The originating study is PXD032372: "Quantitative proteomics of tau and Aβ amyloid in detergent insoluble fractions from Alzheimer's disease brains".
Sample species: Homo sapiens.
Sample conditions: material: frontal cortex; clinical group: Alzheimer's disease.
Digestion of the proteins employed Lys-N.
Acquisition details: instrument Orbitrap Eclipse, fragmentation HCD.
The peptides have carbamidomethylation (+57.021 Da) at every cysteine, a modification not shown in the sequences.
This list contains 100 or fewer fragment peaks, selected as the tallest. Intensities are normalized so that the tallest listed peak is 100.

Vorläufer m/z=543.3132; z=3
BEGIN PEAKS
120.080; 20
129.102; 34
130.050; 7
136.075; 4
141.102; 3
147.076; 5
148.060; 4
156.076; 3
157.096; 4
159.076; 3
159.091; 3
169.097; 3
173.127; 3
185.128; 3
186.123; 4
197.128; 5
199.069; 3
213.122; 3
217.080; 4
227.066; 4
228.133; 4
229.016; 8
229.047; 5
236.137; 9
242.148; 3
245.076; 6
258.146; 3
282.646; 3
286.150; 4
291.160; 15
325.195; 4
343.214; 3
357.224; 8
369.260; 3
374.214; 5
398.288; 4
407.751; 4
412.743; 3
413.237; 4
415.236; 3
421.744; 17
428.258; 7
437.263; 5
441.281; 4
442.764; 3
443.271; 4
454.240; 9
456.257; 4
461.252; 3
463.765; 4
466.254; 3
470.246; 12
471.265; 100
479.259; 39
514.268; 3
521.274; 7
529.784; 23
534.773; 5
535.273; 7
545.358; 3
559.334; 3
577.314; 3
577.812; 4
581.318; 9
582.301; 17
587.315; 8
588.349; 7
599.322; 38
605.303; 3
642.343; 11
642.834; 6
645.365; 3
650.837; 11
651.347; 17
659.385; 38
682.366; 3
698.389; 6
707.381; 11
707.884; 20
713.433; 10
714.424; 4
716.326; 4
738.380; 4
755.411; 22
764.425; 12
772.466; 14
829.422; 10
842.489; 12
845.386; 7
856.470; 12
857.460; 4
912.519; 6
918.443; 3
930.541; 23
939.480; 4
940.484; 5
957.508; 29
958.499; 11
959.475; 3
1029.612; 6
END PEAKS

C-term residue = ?
Q (glutamine).

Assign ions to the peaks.
imm. F = 120.08, internal GV-CO = 129.10, y(1)-NH3 = 130.05, internal PA-CO = 141.10, y(1) = 147.08, internal GV = 157.10, internal TG = 159.08, internal PA = 169.10, internal AL = 185.13, internal VQ = 228.13, y(4) 2+ = 236.14, internal QL = 242.15, internal TGV = 258.15, y(2)-NH3 = 286.15, internal PAR = 325.20, y(3) = 374.21, b(8)-H2O 2+ = 428.26, b(8) 2+ = 437.26, b(4) = 441.28, y(4)-NH3 = 454.24, y(4) = 471.27, y(5)-NH3 = 582.30, b(5) = 588.35, y(5) = 599.32, b(6) = 659.39, y(6) = 698.39, y(7)-NH3 = 738.38, y(7) = 755.41, b(7) = 772.47, y(8) = 856.47, b(9)-H2O = 912.52, b(9) = 930.54, b(10) = 1029.61

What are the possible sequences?
1. KAQLFALTGVQPARQ - 99%

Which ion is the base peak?
It is y(4) at m/z 471.265: the last 4 residues (PARQ), charge 1+.

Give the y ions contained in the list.
y1, y3, y4, y5, y6, y7 and y8.